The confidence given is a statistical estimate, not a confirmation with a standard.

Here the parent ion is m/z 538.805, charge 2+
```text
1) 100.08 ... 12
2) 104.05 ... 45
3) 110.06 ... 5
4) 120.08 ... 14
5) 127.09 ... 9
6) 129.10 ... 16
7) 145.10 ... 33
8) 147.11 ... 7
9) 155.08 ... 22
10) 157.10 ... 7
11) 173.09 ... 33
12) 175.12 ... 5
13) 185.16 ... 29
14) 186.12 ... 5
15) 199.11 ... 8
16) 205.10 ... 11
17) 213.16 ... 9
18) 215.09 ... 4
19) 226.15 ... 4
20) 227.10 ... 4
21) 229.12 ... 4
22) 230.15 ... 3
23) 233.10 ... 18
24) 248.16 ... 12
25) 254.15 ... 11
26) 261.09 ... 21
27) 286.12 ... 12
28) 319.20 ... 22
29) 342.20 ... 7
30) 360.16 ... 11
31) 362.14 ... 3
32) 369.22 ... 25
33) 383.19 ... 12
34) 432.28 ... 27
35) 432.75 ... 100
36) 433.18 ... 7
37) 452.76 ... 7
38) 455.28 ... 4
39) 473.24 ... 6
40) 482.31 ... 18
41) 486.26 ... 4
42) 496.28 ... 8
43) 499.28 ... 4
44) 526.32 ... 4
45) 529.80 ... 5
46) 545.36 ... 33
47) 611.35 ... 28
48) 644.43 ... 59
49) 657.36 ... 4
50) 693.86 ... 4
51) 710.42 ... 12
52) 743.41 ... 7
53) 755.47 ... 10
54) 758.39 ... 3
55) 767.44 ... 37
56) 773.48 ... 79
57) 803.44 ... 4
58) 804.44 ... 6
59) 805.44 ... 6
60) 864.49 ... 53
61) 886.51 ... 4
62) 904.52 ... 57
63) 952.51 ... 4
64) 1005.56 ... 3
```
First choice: ATMEVILATK (prob. 99%)
Bond coverage: 9 of 9
Protein: Large ribosomal subunit protein bL9 (rplI, B2URE5)
Assigned peaks: 147.11 y1; 248.16 y2; 319.20 y3; 432.28 y4; 545.36 y5; 644.43 y6; 773.48 y7; 904.52 y8; 452.76 y8^2; 1005.56 y9; 173.09 b2; 433.18 b4; 129.10 y1-H2O; 230.15 y2-H2O; 755.47 y7-H2O; 886.51 y8-H2O; 155.08 b2-H2O; 286.12 b3-H2O; 145.10 a2; 529.80 precursor-H2O^2; 205.10 internal TM-CO; 215.09 internal TM-H2O; 229.12 internal EV; 233.10 internal TM; 261.09 internal ME; 342.20 internal EVI; 360.16 internal MEV; 362.14 internal TME; 455.28 internal EVIL; 473.24 internal MEVI; 104.05 imm. M
Looks chimeric with: VIPGVELPPR (2+), giving 175.12 y1; 213.16 b2; 369.22 y3; 482.31 y4; 611.35 y5; 710.42 y6; 767.44 y7; 864.49 y8

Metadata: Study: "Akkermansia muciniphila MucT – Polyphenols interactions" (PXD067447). Sample organism: Akkermansia muciniphila ATCC BAA-835. Sample details: strain: MucT (ATCC BAA-835); material: cells; medium: basal medium; treatment: vehicle control; time: 12 h. Proteins were proteolysed with trypsin. Fragmentation: HCD; instrument: Orbitrap Exploris 480.